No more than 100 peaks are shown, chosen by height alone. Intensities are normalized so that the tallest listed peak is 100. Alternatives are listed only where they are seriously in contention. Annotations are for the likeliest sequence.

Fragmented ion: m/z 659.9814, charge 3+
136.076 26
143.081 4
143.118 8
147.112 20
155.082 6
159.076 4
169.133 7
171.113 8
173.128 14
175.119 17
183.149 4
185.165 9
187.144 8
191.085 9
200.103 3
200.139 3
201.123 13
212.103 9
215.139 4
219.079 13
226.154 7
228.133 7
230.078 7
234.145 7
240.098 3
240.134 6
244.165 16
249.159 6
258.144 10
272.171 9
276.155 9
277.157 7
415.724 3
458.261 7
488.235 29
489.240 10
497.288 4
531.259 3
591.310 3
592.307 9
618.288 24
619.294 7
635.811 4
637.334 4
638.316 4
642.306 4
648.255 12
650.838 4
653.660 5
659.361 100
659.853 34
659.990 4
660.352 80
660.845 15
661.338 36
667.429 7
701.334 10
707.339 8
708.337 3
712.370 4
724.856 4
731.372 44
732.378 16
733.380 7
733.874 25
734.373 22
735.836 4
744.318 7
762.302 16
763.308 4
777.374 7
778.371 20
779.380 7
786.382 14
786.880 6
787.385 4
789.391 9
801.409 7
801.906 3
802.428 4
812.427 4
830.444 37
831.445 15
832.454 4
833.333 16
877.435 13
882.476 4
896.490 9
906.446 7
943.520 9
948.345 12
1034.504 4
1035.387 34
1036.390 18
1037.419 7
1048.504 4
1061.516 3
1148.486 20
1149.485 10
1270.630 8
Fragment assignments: 147.112 y1; 240.134 b2-H2O; 258.144 b2; 276.155 y2; 415.724 b7²⁺; 458.261 b4; 488.235 y4; 489.240 y4 13C; 618.288 b5; 619.294 b5 13C; 648.255 y5; 731.372 b6; 732.378 b6 13C; 733.380 b6 13C2; 762.302 y6; 763.308 y6 13C; 812.427 b7-H2O; 830.444 b7; 831.445 b7 13C; 832.454 b7 13C2; 833.333 y7; 943.520 b8; 1035.387 y9; 1036.390 y9 13C; 1148.486 y10; 1149.485 y10 13C
Potential peptides:
- KETVC[Carbamidomethyl]IVLSDANC[Carbamidomethyl]PDEK	confident, 99%
Molecular formula: C81H136N22O31S2; Share of listed intensity explained: 33%; Bond coverage: 12 of 16; Neutral mass: 1976.922 Da; Residues whose order the peaks leave open: K1-E2, T3-V4, S9-D10, P14-D15

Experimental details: Sample from Nasonia vitripennis. Peptides were generated by digestion with trypsin. Tandem mass spectra were obtained on Q Exactive HF.